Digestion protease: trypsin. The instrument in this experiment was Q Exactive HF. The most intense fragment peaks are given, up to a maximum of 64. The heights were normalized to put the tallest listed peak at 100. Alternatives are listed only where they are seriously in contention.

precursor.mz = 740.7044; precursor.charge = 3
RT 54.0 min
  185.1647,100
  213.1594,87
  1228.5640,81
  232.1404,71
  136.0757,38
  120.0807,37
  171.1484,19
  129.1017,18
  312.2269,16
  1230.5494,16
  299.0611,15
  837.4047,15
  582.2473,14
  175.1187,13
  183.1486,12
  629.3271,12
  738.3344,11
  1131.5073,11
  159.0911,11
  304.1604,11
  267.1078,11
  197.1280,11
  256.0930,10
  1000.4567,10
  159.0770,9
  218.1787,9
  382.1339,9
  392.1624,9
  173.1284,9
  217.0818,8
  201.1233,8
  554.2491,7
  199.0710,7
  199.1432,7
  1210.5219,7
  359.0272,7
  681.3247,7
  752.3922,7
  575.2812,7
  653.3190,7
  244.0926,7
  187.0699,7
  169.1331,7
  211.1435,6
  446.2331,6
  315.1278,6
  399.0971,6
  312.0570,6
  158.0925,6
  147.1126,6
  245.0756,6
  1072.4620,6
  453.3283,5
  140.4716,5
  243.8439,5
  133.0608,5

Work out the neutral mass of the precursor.
In daltons, 2219.091, from (m/z − 1.00728) × 3.

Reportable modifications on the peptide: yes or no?
No, nothing to report.

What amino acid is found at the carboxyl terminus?
R (arginine).

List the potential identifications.
VLVVSIDEHPMYVYEVDGR
Confidence: near certain

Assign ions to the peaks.
175.1187 y1, 232.1404 y2, 446.2331 y4, 575.2812 y5, 738.3344 y6, 837.4047 y7, 1000.4567 y8, 1131.5073 y9, 1228.5640 y10, 213.1594 b2, 312.2269 b3, 158.0925 y1-NH3, 185.1647 a2, 171.1484 int VV-CO, 173.1284 int SI-CO, 199.1432 int VV, 201.1233 int SI, 217.0818 int DE-CO, 245.0756 int DE, 267.1078 int EH, 382.1339 int DEH, 392.1624 int PMY, 136.0757 Y immonium

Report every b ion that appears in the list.
b2 and b3.

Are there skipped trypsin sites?
No.

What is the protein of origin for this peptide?
Laccase abr2 (abr2, E9RBR0, Aspergillus fumigatus), residues 293 to 311 (shared; other genes: 6).

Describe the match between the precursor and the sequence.
The calculated m/z comes out at 740.7050, for an error of -0.8 ppm.